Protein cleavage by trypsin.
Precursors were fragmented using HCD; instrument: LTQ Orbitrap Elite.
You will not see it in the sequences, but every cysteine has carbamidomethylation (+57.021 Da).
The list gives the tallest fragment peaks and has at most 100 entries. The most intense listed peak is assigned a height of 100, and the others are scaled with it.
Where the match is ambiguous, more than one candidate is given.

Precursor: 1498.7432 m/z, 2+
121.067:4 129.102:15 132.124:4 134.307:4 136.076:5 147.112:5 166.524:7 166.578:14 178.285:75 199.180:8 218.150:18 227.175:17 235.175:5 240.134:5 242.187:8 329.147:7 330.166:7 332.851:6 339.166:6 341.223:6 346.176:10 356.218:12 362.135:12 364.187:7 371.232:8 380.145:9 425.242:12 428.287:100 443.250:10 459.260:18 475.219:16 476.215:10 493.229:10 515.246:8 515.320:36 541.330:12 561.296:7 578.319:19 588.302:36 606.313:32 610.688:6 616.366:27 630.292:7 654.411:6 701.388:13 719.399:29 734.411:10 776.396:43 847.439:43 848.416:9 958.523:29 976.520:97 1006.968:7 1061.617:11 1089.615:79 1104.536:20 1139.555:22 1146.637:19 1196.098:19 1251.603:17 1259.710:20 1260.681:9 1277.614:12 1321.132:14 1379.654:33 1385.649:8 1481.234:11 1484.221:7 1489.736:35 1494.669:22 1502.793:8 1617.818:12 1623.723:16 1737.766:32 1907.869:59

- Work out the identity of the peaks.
  y1 147.11; y2 218.15; y4 428.29; y5 515.32; y6 616.37; y7 776.40; y8 847.44; y10 1104.54; y11 1251.60; y12 1379.65; y13 1494.67; y14 1623.72; y15 1737.77; y17 1907.87; y20^2 1139.56; y21^2 1196.10; y22^2 1277.61; y23^2 1321.13; y24^2 1385.65; b2 227.18; b3 356.22; b4 443.25; b5 606.31; b6 719.40; b8 976.52; b9 1089.62; b10 1146.64; b11 1259.71; b13 1502.79; b14 1617.82; y1-H2O 129.10; b4-H2O 425.24; b5-H2O 588.30; b6-H2O 701.39; b8-H2O 958.52; a2 199.18; a5 578.32; a9 1061.62; precursor-H2O^2 1489.74; int LK 242.19; int QEA 329.15; int LES 330.17; int SYL-H2O 346.18; int ESY-H2O 362.14; int SYL 364.19; int ESY 380.15; int FQEA 476.22; int LESY 493.23; immonium Y 136.08

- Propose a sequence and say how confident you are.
  LLESYLKEIGINEDQFQEACTSPLAK
Assignment confidence: fairly high, 90%

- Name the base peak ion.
  The signal at m/z 428.287 is annotated y4: the last 4 residues (PLAK), charge 1+.

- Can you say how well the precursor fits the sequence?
  Compared with the calculated m/z (1498.7497), the error amounts to -4.3 ppm.